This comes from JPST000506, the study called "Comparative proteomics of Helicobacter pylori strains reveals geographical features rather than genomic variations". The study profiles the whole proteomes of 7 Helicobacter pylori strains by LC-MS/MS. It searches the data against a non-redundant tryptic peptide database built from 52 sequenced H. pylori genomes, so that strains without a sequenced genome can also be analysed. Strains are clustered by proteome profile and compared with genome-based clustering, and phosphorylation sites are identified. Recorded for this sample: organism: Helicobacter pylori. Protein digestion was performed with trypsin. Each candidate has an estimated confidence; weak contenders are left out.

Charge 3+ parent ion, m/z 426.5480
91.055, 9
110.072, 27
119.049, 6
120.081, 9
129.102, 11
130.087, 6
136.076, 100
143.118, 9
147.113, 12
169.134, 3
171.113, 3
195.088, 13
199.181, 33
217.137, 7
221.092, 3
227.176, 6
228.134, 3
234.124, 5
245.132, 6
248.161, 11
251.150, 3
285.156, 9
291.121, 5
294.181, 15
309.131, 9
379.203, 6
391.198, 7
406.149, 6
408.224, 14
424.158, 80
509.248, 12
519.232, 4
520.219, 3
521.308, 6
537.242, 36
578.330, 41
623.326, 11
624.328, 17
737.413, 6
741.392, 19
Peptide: HGNDLYGLNFK - secure
Mods: none | Observed mass: 1276.622 Da
Marked peaks:
91.055, 9 = unknown
110.072, 27 = imm. H
119.049, 6 = unknown
120.081, 9 = imm. F
129.102, 11 = y1-18
130.087, 6 = y1-17
136.076, 100 = imm. Y
143.118, 9 = internal-GL-28
147.113, 12 = y1
169.134, 3 = unknown
171.113, 3 = internal-GL
195.088, 13 = b2
199.181, 33 = unknown
217.137, 7 = unknown
221.092, 3 = internal-YG
227.176, 6 = unknown
228.134, 3 = internal-LN
234.124, 5 = unknown
245.132, 6 = unknown
248.161, 11 = unknown
251.150, 3 = unknown
285.156, 9 = internal-GLN
291.121, 5 = b3-18
294.181, 15 = y2
309.131, 9 = b3
379.203, 6 = unknown
391.198, 7 = y3-17
406.149, 6 = b4-18
408.224, 14 = y3
424.158, 80 = b4
509.248, 12 = a5
519.232, 4 = b5-18
520.219, 3 = b5-17
521.308, 6 = y4
537.242, 36 = b5
578.330, 41 = y5
623.326, 11 = unknown
624.328, 17 = unknown
737.413, 6 = unknown
741.392, 19 = y6